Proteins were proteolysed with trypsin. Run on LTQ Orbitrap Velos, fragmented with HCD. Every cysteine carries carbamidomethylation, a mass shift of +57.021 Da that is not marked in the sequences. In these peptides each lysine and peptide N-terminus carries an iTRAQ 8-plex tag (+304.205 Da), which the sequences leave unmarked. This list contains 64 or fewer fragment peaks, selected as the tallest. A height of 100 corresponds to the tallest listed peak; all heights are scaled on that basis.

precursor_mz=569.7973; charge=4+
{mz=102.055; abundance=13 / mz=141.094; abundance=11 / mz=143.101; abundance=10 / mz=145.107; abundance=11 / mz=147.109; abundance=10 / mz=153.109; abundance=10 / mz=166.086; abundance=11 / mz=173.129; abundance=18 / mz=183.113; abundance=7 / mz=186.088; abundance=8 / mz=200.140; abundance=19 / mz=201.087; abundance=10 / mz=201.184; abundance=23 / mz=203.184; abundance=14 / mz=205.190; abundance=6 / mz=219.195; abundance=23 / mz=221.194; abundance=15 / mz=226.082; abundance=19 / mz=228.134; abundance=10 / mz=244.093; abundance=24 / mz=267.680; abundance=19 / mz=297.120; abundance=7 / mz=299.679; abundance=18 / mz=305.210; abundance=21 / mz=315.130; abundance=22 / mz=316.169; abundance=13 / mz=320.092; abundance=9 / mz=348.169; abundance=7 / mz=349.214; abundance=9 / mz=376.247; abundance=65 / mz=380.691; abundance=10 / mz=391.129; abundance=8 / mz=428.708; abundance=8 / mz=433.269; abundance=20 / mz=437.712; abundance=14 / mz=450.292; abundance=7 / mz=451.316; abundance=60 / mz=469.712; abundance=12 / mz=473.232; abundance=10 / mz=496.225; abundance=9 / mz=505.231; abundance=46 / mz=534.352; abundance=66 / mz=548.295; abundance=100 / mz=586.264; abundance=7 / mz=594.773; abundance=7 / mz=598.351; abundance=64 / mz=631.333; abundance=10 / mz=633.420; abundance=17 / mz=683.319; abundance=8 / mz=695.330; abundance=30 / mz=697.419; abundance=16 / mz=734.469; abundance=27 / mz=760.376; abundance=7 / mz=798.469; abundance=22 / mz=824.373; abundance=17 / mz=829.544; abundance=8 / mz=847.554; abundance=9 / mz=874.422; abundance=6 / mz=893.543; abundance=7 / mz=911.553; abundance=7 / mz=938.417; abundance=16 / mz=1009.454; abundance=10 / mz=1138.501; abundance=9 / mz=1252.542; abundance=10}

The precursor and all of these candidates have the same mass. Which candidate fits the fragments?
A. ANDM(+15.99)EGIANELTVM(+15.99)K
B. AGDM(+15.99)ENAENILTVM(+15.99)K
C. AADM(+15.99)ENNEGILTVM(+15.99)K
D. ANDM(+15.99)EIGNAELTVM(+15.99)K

B fits best. Match counts for b and y ions: 9 for A, 16 for B, 9 for C and 8 for D.

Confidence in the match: 99%
Peak labels: 102.055 -> E immonium; 186.088 -> int(NA); 200.140 -> int(NI-CO); 201.087 -> int(AE); 226.082 -> int(EN-H2O); 228.134 -> int(NI); 244.093 -> int(EN); 267.680 -> y2-CH4SO^2; 297.120 -> int(ENA-H2O); 299.679 -> y2^2; 305.210 -> whole tag; 315.130 -> int(ENA); 320.092 -> int(GDM(+15.99)); 349.214 -> y3^2; 376.247 -> b1; 391.129 -> int(M(+15.99)EN); 433.269 -> b2; 451.316 -> y1; 534.352 -> y2-CH4SO; 548.295 -> b3; 598.351 -> y2; 631.333 -> b4-CH4SO; 633.420 -> y3-CH4SO; 695.330 -> b4; 697.419 -> y3; 734.469 -> y4-CH4SO; 760.376 -> b5-CH4SO; 798.469 -> y4; 824.373 -> b5; 847.554 -> y5-CH4SO; 874.422 -> b6-CH4SO; 893.543 -> y5-H2O; 911.553 -> y5; 938.417 -> b6; 1009.454 -> b7; 1138.501 -> b8; 1252.542 -> b9